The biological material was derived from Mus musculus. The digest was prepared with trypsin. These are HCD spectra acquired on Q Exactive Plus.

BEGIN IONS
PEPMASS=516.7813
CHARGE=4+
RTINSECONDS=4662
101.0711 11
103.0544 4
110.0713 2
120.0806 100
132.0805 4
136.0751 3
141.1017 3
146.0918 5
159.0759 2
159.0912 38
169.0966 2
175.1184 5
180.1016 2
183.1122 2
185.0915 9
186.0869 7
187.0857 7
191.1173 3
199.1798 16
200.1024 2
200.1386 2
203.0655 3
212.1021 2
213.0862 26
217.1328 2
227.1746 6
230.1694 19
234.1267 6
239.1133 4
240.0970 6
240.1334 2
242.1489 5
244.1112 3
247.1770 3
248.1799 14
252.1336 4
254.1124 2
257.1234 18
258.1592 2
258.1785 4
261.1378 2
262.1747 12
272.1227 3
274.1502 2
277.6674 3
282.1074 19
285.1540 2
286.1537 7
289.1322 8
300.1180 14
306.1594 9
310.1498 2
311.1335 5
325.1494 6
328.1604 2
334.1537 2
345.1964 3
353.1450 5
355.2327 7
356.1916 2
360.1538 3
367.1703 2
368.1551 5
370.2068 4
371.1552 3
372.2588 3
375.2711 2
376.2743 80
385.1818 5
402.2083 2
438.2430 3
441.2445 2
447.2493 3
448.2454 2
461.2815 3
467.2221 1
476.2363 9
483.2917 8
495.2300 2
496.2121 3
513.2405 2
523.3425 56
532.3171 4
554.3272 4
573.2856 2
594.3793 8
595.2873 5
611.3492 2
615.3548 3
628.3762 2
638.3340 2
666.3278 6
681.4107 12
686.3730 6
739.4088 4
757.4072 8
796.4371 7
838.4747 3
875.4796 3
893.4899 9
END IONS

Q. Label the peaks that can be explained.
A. 376.2743: y1, 523.3425: y2, 262.1747: y2++, 594.3793: y3, 681.4107: y4, 796.4371: y5, 893.4899: y6, 447.2493: y6++, 227.1746: b2, 355.2327: b3, 483.2917: b4, 554.3272: b5, 611.3492: b6, 739.4088: b7, 838.4747: b8, 875.4796: y6-H2O, 438.2430: y6-H2O++, 199.1798: a2, 159.0759: internal-SA, 185.0915: internal-PD-CO, 186.0869: internal-GQ, 200.1024: internal-QA, 203.0655: internal-DS, 213.0862: internal-PD, 242.1489: internal-IQ, 257.1234: internal-QQ, 258.1592: internal-VW-CO, 282.1074: internal-PDS-H2O, 285.1540: internal-GQV, 286.1537: internal-VW, 300.1180: internal-PDS, 306.1594: internal-WF-CO, 328.1604: internal-QQA, 334.1537: internal-WF, 356.1916: internal-AGQV, 360.1538: internal-FPD, 370.2068: internal-IQQ, 371.1552: internal-PDSA, 385.1818: internal-QQAG, 441.2445: internal-IQQA, 101.0711: imm. Q, 120.0806: imm. F, 159.0912: imm. W, 230.1694: tag ion

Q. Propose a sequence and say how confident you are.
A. IIQQAGQVWFPDSAFK(+229.16) (confidence 0.99)

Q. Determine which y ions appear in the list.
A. y1, y2, y3, y4, y5 and y6.

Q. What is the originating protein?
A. Acetyl-CoA carboxylase 1 (Acaca, Q5SWU9), residues 2009 to 2024.

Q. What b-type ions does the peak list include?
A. b2, b3, b4, b5, b6, b7 and b8.

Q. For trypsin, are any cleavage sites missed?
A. There are none.